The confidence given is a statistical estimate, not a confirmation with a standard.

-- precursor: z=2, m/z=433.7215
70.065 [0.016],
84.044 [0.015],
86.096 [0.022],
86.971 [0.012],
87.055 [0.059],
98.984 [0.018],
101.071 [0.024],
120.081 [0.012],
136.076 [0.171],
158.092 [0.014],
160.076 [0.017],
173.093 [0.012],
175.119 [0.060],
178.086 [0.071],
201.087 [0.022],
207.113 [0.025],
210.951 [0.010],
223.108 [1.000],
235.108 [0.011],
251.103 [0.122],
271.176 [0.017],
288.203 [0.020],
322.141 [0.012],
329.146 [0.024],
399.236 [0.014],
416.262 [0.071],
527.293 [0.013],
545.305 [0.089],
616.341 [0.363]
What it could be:
1. SYAEQLR [0.99]
Mods: none | Formula: C37H59N11O13 | Calculated mass: 865.4294 Da | Error: -1.1 ppm | Cleavages seen: 5 of 6 | Order not fixed by the main ion series: S1-Y2
Identified fragments:
84.044 → imm E-18
86.096 → imm L/I
101.071 → imm Q
136.076 → imm Y
158.092 → y1-17
173.093 → AE-28 internal
175.119 → y1
201.087 → AE internal
207.113 → YA-28 internal
223.108 → a2
235.108 → YA internal
251.103 → b2
271.176 → y2-17
288.203 → y2
322.141 → b3
329.146 → AEQ internal
399.236 → y3-17
416.262 → y3
527.293 → y4-18
545.305 → y4
616.341 → y5

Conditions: Apoplastic fluid or o-chlorophenol-extracted culture medium proteins (or gel pieces) reduced with TCEP, alkylated, Lys-C/trypsin digested, C18 desalted; flagellin digests extracted without trypsin. Nano-LC C18, Q Exactive DDA, HCD top10. Experimental condition: organism: Arabidopsis thaliana; strain: Columbia; material: native 2D gel piece of submerged culture medium; genotype: wild type; medium: B5 liquid medium with 1% sucrose; extract: in-gel Lys-C/trypsin digest. Digested with trypsin. Instrument used: Q Exactive. Fragmentation used: HCD.